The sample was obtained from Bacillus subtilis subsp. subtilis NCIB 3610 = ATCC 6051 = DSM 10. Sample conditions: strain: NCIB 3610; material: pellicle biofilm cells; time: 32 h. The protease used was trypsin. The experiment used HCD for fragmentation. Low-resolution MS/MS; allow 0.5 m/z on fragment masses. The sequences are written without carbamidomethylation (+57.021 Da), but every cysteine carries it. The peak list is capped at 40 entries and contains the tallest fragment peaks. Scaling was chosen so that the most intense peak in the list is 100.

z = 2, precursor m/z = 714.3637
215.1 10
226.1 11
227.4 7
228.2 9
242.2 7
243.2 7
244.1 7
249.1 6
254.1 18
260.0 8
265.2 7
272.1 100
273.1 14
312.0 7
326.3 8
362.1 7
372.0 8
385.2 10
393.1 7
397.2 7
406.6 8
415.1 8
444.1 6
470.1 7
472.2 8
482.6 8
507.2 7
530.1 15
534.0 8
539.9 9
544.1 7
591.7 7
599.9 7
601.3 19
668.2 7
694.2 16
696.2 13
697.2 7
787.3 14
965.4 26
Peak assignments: 272.1: y2 +PR; 965.4: y9; 534.0: y10++ +T; 215.1: b2 +TI; 362.1: b3 +M[Oxidation]; 254.1: y2-H2O; 696.2: b7-H2O or y6-H2O
ID: TIM[Oxidation]TPGPVEVDPR
P(correct): 0.90
PTMs: oxidation on M3
Calculated monoisotopic mass: 1426.7126 Da
Precursor error: +0.2 ppm
Explained intensity: 39%
Cleavages seen: 4 of 12
Protein match: (S)-ureidoglycine--glyoxylate transaminase (pucG, O32148)
Location: 13-25
Species: Bacillus subtilis
Observed mass: 1426.713 Da
Residues the ladder does not order: T1-I2, P5-D11, P12-R13